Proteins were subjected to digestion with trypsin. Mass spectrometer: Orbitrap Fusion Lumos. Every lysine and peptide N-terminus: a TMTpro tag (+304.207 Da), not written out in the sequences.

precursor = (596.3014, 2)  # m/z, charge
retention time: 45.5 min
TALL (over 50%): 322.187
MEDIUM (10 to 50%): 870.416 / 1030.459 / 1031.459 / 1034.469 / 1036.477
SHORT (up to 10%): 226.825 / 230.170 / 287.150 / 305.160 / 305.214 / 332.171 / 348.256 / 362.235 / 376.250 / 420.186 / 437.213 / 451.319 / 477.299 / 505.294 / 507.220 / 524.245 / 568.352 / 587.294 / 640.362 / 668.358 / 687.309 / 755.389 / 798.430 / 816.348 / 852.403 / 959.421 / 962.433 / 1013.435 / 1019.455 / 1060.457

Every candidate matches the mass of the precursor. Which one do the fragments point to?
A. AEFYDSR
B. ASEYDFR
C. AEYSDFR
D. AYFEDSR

Select C (AEYSDFR). Matched b and y fragment ions: 4 for A, 6 for B, 10 for C and 2 for D.

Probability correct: 0.99
Annotation:
- y2, 322.187
- y3, 437.213
- y4, 524.245
- y5, 687.309
- y6, 816.348
- b1, 376.250
- b2, 505.294
- b3, 668.358
- b4, 755.389
- b5, 870.416
- y2-NH3, 305.160
- y3-NH3, 420.186
- y4-NH3, 507.220
- b5-H2O, 852.403
- a1, 348.256
- a2, 477.299
- a3, 640.362
- parent-H2O++, 587.294
- tag ion, 305.214